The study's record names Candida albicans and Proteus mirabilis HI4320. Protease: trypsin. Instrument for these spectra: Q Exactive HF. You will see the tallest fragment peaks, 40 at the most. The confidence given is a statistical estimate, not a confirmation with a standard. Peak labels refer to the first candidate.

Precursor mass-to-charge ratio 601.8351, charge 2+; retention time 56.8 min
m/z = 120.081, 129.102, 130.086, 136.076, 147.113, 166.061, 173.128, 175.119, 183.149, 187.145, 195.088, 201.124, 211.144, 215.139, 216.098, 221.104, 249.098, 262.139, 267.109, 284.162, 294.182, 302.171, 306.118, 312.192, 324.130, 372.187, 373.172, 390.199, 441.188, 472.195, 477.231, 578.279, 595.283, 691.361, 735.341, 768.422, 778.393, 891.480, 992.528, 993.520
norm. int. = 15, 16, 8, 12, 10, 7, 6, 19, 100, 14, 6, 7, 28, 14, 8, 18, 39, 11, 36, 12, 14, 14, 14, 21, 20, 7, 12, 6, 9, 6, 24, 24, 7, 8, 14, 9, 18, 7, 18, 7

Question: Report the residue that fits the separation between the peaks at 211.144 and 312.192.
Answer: Taking the difference yields 101.048, in agreement with threonine (T), residue mass 101.048.

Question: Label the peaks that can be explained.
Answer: y1 147.113; y2 262.139; y3 390.199; y4 477.231; y5 578.279; y6 691.361; y7 778.393; y8 891.480; y9 992.528; b2 211.144; b3 312.192; y1-H2O 129.102; y1-NH3 130.086; y3-H2O 372.187; y3-NH3 373.172; b3-H2O 294.182; a2 183.149; LS-CO internal 173.128; IT-CO internal 187.145; LS internal 201.124; IT internal 215.139; SQ internal 216.098; TLS-H2O internal 284.162; TLS internal 302.171

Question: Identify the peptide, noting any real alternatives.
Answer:
#1 PITLSITSQDK (high, 99%)

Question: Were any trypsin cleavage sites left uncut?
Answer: No missed cleavages.

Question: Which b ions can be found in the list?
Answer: b2 and b3.